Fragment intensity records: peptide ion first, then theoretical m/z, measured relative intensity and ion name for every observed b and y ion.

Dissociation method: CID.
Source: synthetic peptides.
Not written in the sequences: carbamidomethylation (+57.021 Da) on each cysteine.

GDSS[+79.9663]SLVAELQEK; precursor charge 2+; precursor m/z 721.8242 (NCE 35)
<pre>
260.088   0.030 b3+
276.155   0.030 y2+
404.214   0.110 y3+
408.727   0.010 y7++
427.086   0.010 b4+
508.785   0.010 y9++
514.118   0.020 b5+
517.298   0.310 y4+
592.284   0.090 y10++
627.202   1.000 b6+
635.800   0.080 y11++
646.341   0.180 y5+
693.313   0.920 y12++
797.308   0.030 b8+
816.446   0.110 y7+
926.350   0.030 b9+
929.530   0.030 y8+
1039.434   0.040 b10+
1167.493   0.020 b11+
1183.561   0.030 y10+
1296.536   0.040 b12+
</pre>

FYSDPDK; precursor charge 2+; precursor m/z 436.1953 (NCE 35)
<pre>
147.113   0.010 y1+
311.139   0.320 b2+
359.193   0.260 y3+
398.171   0.030 b3+
474.219   0.030 y4+
513.198   0.150 b4+
561.251   1.000 y5+
724.315   0.090 y6+
725.278   0.040 b6+
</pre>

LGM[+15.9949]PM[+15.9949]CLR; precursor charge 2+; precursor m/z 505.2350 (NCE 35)
<pre>
175.119   0.030 y1+
318.148   0.170 b3+
346.665   0.050 y5++
420.182   0.330 y6++
448.234   0.020 y3+
448.693   0.080 y7++
562.236   0.020 b5+
595.269   0.010 y4+
692.322   1.000 y5+
835.351   0.030 b7+
839.357   0.020 y6+
896.379   0.030 y7+
</pre>

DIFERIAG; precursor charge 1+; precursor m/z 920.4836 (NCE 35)
<pre>
376.187   0.020 b3+
416.262   0.180 y4+
505.229   0.020 b4+
661.330   0.160 b5+
692.373   0.040 y6+
774.414   0.040 b6+
805.457   1.000 y7+
845.452   0.070 b7+
</pre>

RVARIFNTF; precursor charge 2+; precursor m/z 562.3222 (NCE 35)
<pre>
166.086   0.143 y1+
242.161   0.286 b4++
267.134   0.357 y2+
298.703   0.071 b5++
327.214   0.143 b3+
372.237   0.286 b6++
381.177   0.357 y3+
429.259   1.000 b7++
479.783   0.929 b8++
483.315   0.214 b4+
484.272   0.071 y8++
743.468   0.071 b6+
797.430   0.143 y6+
868.468   0.428 y7+
958.558   0.071 b8+
967.536   0.714 y8+
</pre>

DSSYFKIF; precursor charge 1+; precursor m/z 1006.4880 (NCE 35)
<pre>
407.265   0.060 y3+
453.162   0.020 b4+
554.334   0.050 y4+
600.230   0.190 b5+
717.397   0.010 y5+
728.325   0.090 b6+
804.429   0.020 y6+
841.409   1.000 b7+
891.461   0.090 y7+
</pre>

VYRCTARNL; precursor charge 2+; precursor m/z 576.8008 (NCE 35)
<pre>
263.139   0.188 b2+
402.246   0.438 y3+
419.240   0.500 b3+
445.735   0.250 y7++
454.232   0.938 b7++
473.283   0.375 y4+
511.253   1.000 b8++
527.267   0.250 y8++
734.361   0.750 y6+
751.356   0.312 b6+
890.463   0.312 y7+
</pre>

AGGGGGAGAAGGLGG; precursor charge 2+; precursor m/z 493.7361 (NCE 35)
<pre>
246.145   0.043 y3+
300.130   0.043 b5+
303.166   0.130 y4+
357.152   0.022 b6+
360.188   0.696 y5+
428.189   0.718 b7+
431.225   0.478 y6+
485.210   0.522 b8+
502.262   0.065 y7+
556.247   0.283 b9+
559.283   0.283 y8+
627.284   0.631 b10+
630.321   0.087 y9+
684.306   0.283 b11+
687.342   0.087 y10+
741.327   0.217 b12+
744.363   0.043 y11+
801.385   0.043 y12+
854.411   1.000 b13+
</pre>